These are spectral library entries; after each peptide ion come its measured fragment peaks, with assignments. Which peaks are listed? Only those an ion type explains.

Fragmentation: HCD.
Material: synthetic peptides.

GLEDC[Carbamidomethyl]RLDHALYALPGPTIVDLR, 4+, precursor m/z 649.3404
110.072 9 [imm. H], 127.087 5 [int(PG-CO)], 136.076 7 [imm. Y], 143.118 7 [a2], 155.082 11 [int(PG)], 171.113 11 [b2], 175.119 12 [y1], 181.097 6 [int(PT-H2O)], 199.108 7 [int(PT)], 235.108 2 [int(YA)]
271.176 5 [y2-NH3], 277.154 3 [int(LY)], 288.203 100 [y2], 348.192 4 [int(ALY)], 353.184 3 [int(PGPT)], 386.202 3 [y3-NH3], 403.230 10 [y3], 407.245 13 [y7^2], 475.277 4 [y9-H2O^2], 484.283 9 [y9^2]
502.299 22 [y4], 539.740 3 [b9-H2O^2], 548.746 45 [b9^2], 575.259 7 [b10-H2O^2], 584.265 98 [b10^2], 615.383 25 [y5], 631.801 6 [b11-H2O^2], 640.807 66 [b11^2], 713.332 4 [b12-H2O^2], 716.431 24 [y6]
722.339 41 [b12^2], 748.850 3 [b13-H2O^2], 757.857 39 [b13^2], 795.474 4 [y7-H2O], 813.484 13 [y7], 852.495 8 [y8-H2O], 870.505 23 [y8], 949.546 6 [y9-H2O], 959.427 10 [b8], 967.558 9 [y9]
1096.487 3 [b9], 1167.522 3 [b10]
Chance of being right: 99%

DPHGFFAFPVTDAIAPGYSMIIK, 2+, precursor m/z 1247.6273
110.072 14 [imm. H], 147.112 8 [y1], 195.087 11 [int(HG)], 235.119 18 [int(PH)], 260.198 13 [y2], 292.140 7 [int(PHG)], 332.131 14 [b3-H2O], 342.155 13 [int(HGF)], 350.146 17 [b3], 373.280 10 [y3]
405.178 10 [int(PGYS)], 407.166 12 [b4], 439.207 15 [int(PHGF)], 489.222 8 [int(HGFF)], 504.323 8 [y4], 536.220 19 [b5-H2O], 554.236 11 [b5], 586.275 18 [int(PHGFF)], 591.359 13 [y5], 649.300 23 [int(PGYSMI)]
657.311 29 [b12-H2O^2], 701.307 9 [b6], 772.339 31 [b7], 891.419 10 [a8], 908.491 100 [y8], 919.409 35 [b8], 979.531 36 [y9], 1141.598 14 [y21^2], 1163.649 13 [y11], 1190.120 13 [y22^2]
1216.601 7 [b11], 1379.717 9 [y13], 1515.740 7 [b14], 1575.842 46 [y15], 1586.755 15 [b15], 1722.913 14 [y16], 1793.940 7 [y17]
Chance of being right: 99%